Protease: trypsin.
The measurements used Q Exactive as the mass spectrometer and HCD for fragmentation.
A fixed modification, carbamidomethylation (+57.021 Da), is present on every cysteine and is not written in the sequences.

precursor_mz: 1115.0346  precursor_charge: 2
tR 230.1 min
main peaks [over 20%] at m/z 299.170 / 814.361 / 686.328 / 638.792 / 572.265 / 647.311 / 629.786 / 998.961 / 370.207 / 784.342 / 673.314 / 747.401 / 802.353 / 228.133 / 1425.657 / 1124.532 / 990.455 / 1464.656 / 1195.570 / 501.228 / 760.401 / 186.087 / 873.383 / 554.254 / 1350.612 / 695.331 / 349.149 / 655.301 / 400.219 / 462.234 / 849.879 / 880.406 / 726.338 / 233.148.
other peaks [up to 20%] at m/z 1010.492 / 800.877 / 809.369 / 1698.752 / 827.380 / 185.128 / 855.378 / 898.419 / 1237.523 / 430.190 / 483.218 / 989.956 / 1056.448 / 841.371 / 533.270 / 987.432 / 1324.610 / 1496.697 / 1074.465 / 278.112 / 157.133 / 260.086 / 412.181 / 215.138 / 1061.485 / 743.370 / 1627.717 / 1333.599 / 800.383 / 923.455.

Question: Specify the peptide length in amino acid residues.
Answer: 22 residues in total.

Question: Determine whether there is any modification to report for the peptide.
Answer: No, there is none to report.

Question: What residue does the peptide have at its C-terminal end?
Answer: Threonine, written T.

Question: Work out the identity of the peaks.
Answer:
299.170 → internal AIN
572.265 → b7
370.207 → internal AINA
784.342 → b9-H2O
673.314 → b8
747.401 → y7-H2O
802.353 → b9
1464.656 → b15
501.228 → b6
873.383 → b10
554.254 → b7-H2O
1350.612 → b14
349.149 → internal NYA
655.301 → b8-H2O
400.219 → y4-H2O
462.234 → internal INYA
233.148 → y2
1698.752 → b17
855.378 → b10-H2O
1237.523 → b13
430.190 → b5
483.218 → b6-H2O
1056.448 → b12-H2O
987.432 → b11
1074.465 → b12
260.086 → internal SGD
412.181 → b5-H2O
215.138 → y2-H2O
1627.717 → b16

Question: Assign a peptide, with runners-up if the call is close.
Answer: GLSGDAATEANSYINYAINALT
Reliability: almost certain

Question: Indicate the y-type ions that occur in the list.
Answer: y2.

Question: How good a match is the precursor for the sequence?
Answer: m/z (calc) = 1115.0371; error = -2.3 ppm.